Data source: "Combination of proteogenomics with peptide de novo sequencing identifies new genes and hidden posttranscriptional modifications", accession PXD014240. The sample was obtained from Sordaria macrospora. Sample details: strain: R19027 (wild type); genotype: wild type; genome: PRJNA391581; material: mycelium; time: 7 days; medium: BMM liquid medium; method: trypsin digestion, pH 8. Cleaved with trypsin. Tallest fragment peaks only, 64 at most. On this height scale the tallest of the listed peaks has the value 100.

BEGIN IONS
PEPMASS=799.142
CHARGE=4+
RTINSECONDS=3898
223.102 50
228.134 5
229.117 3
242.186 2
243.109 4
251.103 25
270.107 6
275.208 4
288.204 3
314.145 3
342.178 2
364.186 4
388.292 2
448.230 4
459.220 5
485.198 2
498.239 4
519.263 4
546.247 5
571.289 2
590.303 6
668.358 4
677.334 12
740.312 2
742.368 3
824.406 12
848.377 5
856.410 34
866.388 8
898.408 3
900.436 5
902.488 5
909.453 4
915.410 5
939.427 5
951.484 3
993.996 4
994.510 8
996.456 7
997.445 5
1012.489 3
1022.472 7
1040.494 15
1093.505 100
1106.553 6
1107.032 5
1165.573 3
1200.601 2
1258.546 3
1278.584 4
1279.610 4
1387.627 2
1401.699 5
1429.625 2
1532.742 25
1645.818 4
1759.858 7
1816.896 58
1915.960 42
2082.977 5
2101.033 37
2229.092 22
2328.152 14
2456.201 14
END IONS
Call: SYIDSATGAVQNAVGNIMGNRGDQAEGELKK
Conf.: almost certain, 99%
Bond coverage: 16 of 30 | Protein: CsbD-like domain-containing protein (SMACR_07519, A0A8S8ZYG0) | Position in protein: 11-41 | Taxon: Sordaria macrospora | Precursor neutral mass: 3192.539 Da
Peak identities:
a2	223.102
VQ internal	228.134
ID internal	229.117
LK internal	242.186
QN internal	243.109
b2	251.103
y2	275.208
QNA internal	314.145
VQN internal	342.178
b3	364.186
y3	388.292
b9-H2O	848.377
b9	866.388
y17-NH3^2	900.436
y8	902.488
y19^2	993.996
b11	1093.505
y21-NH3^2	1106.553
b13	1278.584
y13	1401.699
y14	1532.742
y15	1645.818
y16	1759.858
y17	1816.896
y18	1915.960
y20	2101.033
y21	2229.092
y22	2328.152
y24	2456.201